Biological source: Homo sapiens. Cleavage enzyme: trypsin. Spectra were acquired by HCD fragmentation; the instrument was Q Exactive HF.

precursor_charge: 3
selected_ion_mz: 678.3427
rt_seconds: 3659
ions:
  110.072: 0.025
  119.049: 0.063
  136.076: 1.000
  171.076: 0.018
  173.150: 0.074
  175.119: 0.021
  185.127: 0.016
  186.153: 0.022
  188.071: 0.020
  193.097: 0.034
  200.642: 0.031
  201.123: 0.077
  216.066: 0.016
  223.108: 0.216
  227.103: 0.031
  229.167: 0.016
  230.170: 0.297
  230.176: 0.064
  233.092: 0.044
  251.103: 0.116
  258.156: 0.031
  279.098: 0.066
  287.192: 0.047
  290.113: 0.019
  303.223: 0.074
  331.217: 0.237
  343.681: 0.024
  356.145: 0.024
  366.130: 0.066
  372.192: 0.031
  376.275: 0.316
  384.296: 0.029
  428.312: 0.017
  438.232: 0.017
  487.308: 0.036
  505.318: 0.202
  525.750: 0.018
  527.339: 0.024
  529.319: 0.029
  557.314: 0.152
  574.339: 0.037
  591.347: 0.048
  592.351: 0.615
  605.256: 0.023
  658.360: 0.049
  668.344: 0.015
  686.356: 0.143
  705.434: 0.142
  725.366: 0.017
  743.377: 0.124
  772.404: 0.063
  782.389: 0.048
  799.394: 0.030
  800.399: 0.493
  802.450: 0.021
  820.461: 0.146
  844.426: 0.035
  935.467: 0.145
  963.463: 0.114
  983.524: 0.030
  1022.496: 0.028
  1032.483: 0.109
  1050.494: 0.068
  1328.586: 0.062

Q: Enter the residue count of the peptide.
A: Peptide length = 14 residues.

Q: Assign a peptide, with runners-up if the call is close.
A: [TMT6plex]-TPEEGGYSYDISEK[TMT6plex] (prob. 99%)

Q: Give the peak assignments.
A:
- 136.076: Imm-Y
- 592.351: y_3
- 800.399: b_6
- 376.275: y_1
- 230.170: intact tag
- 331.217: b_1
- 223.108: int. YS-CO
- 505.318: y_2
- 557.314: b_3
- 820.461: y_5
- 935.467: a_7
- 686.356: b_4
- 705.434: y_4
- 743.377: b_5
- 251.103: int. YS
- 963.463: b_7
- 1032.483: b_8-H2O
- 201.123: int. IS
- 303.223: a_1
- 1050.494: b_8
- 279.098: int. YD
- 366.130: int. SYD
- 772.404: a_6
- 1328.586: b_10
- 658.360: a_4
- 782.389: b_6-H2O
- 233.092: int. YS-H2O
- 574.339: y_3-H2O
- 487.308: y_2-H2O
- 227.103: int. PE
- 983.524: y_6
- 529.319: a_3
- 1022.496: a_8
- 356.145: int. PEE
- 802.450: y_5-H2O
- 725.366: b_5-H2O
- 668.344: b_4-H2O

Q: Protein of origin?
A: Microtubule-associated protein 1B (MAP1B, P46821), residues 1949 to 1962.

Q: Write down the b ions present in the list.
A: b1, b3, b4, b5, b6, b7, b8 and b10.